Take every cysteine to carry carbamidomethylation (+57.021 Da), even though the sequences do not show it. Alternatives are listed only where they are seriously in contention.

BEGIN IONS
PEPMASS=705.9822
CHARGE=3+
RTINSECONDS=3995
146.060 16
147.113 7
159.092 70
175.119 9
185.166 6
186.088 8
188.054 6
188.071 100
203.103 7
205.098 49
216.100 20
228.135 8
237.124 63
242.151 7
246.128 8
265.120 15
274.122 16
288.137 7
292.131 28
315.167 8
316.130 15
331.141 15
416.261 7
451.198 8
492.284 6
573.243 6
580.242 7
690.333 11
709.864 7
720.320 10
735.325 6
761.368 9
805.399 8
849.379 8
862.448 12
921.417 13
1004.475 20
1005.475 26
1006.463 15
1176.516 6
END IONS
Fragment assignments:
205.098	y1
292.131	y2
265.120	b2
451.198	b3
580.242	b4
274.122	y2-H2O
331.141	y3-H2O
237.124	a2
216.100	int AGS
288.137	int WE-CO
316.130	int WE
159.092	immonium W
Top candidate: TYWEFSSFHNPTAGAAGSW (90%)
Precursor mass error: +5.9 ppm
Intensity explained: 47%

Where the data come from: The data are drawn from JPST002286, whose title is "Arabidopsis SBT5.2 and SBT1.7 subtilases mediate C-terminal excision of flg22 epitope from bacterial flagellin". The study sought Arabidopsis apoplastic proteases that cleave bacterial flagellin at the C-terminus of the flg22 epitope. Proteins secreted into submerged culture medium were separated by native two-dimensional electrophoresis, active gel pieces were found with a fluorescence-quenching substrate and identified by in-gel digestion proteomics. Flagellin digests made with medium from wild-type and subtilase mutant plants were compared, and the leaf apoplast proteome was compared with the submerged culture medium proteome. The sample: organism: Arabidopsis thaliana; strain: Columbia; material: submerged culture medium; genotype: wild type; medium: B5 liquid medium with 1% sucrose; extract: Lys-C/trypsin digest. The protease here was trypsin. Data were collected with HCD fragmentation on Q Exactive.